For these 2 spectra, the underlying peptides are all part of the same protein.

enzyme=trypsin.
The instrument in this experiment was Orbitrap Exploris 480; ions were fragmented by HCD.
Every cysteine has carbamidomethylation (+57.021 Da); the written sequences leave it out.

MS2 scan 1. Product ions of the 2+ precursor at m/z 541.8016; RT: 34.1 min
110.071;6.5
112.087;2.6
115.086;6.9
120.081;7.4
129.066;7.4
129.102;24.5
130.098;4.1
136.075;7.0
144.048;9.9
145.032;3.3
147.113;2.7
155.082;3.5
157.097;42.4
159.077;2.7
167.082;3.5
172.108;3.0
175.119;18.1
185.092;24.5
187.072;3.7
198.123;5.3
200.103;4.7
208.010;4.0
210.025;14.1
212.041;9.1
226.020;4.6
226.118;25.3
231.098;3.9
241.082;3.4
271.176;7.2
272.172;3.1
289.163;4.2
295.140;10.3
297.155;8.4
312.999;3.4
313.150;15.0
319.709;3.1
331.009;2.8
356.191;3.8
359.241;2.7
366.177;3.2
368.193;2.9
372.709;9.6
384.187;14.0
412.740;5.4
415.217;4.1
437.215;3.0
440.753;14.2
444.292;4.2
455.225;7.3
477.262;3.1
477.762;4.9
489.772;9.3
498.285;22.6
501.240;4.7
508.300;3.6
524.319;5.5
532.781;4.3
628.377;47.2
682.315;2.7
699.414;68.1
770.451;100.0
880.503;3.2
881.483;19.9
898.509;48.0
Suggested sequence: SPQAASPGLVR
Assignment confidence: very high
Peak identities:
110.071;6.5 ?
112.087;2.6 imm R-NH3
115.086;6.9 ?
120.081;7.4 ?
129.066;7.4 ?
129.102;24.5 ?
130.098;4.1 ?
136.075;7.0 ?
144.048;9.9 ?
145.032;3.3 ?
147.113;2.7 ?
155.082;3.5 int(PG)
157.097;42.4 a2
159.077;2.7 int(AS)
167.082;3.5 b2-H2O
172.108;3.0 int(QA-CO)
175.119;18.1 y1
185.092;24.5 b2
187.072;3.7 ?
198.123;5.3 int(PQ-CO)
200.103;4.7 int(QA)
208.010;4.0 ?
210.025;14.1 ?
212.041;9.1 ?
226.020;4.6 ?
226.118;25.3 int(PQ)
231.098;3.9 ?
241.082;3.4 ?
271.176;7.2 y5 2+
272.172;3.1 ?
289.163;4.2 ?
295.140;10.3 b3-H2O
297.155;8.4 int(PQA)
312.999;3.4 ?
313.150;15.0 b3
319.709;3.1 ?
331.009;2.8 ?
356.191;3.8 a4
359.241;2.7 ?
366.177;3.2 b4-H2O
368.193;2.9 int(PQAA)
372.709;9.6 ?
384.187;14.0 b4
412.740;5.4 ?
415.217;4.1 ?
437.215;3.0 b5-H2O
440.753;14.2 y9-H2O 2+
444.292;4.2 y4
455.225;7.3 b5
477.262;3.1 ?
477.762;4.9 ?
489.772;9.3 y10-NH3 2+
498.285;22.6 y10 2+
501.240;4.7 ?
508.300;3.6 ?
524.319;5.5 y5-NH3
532.781;4.3 ?
628.377;47.2 y6
682.315;2.7 ?
699.414;68.1 y7
770.451;100.0 y8
880.503;3.2 y9-H2O
881.483;19.9 y9-NH3
898.509;48.0 y9

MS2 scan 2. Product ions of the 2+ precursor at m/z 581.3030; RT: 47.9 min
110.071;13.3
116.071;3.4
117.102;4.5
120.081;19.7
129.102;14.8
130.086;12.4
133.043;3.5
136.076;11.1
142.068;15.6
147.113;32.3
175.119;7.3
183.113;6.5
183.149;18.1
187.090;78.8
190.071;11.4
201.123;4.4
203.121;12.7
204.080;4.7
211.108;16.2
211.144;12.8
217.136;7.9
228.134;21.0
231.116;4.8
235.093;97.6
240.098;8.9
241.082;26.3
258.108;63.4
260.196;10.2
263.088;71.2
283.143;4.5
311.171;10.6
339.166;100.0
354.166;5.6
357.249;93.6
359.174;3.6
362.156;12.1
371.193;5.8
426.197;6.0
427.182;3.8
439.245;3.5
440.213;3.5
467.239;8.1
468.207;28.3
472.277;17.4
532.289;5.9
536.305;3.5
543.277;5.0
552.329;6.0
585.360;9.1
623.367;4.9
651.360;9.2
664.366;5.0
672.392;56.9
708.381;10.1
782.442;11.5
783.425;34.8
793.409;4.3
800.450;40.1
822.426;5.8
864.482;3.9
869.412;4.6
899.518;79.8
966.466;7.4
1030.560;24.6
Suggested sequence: MMVQSLDPIK
Assignment confidence: very high
Peak identities:
110.071;13.3 ?
116.071;3.4 ?
117.102;4.5 ?
120.081;19.7 ?
129.102;14.8 y1-H2O
130.086;12.4 y1-NH3
133.043;3.5 ?
136.076;11.1 ?
142.068;15.6 ?
147.113;32.3 y1
175.119;7.3 ?
183.113;6.5 int(SL-H2O)
183.149;18.1 int(PI-CO)
187.090;78.8 ?
190.071;11.4 ?
201.123;4.4 int(SL)
203.121;12.7 int(MV-CO)
204.080;4.7 ?
211.108;16.2 ?
211.144;12.8 int(PI)
217.136;7.9 ?
228.134;21.0 int(VQ)
231.116;4.8 int(MV)
235.093;97.6 a2
240.098;8.9 ?
241.082;26.3 ?
258.108;63.4 ?
260.196;10.2 y2
263.088;71.2 b2
283.143;4.5 ?
311.171;10.6 ?
339.166;100.0 ?
354.166;5.6 ?
357.249;93.6 y3
359.174;3.6 int(MVQ)
362.156;12.1 b3
371.193;5.8 ?
426.197;6.0 ?
427.182;3.8 ?
439.245;3.5 ?
440.213;3.5 ?
467.239;8.1 ?
468.207;28.3 ?
472.277;17.4 y4
532.289;5.9 ?
536.305;3.5 ?
543.277;5.0 ?
552.329;6.0 ?
585.360;9.1 y5
623.367;4.9 ?
651.360;9.2 ?
664.366;5.0 ?
672.392;56.9 y6
708.381;10.1 ?
782.442;11.5 y7-H2O
783.425;34.8 y7-NH3
793.409;4.3 ?
800.450;40.1 y7
822.426;5.8 ?
864.482;3.9 ?
869.412;4.6 ?
899.518;79.8 y8
966.466;7.4 ?
1030.560;24.6 y9

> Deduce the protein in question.
Uncharacterized protein (LOC100305847, C6SWV3, Glycine max).

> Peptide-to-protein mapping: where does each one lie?
MMVQSLDPIK (36-45), SPQAASPGLVR (174-184).

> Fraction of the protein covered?
21 out of 245 residues (9%).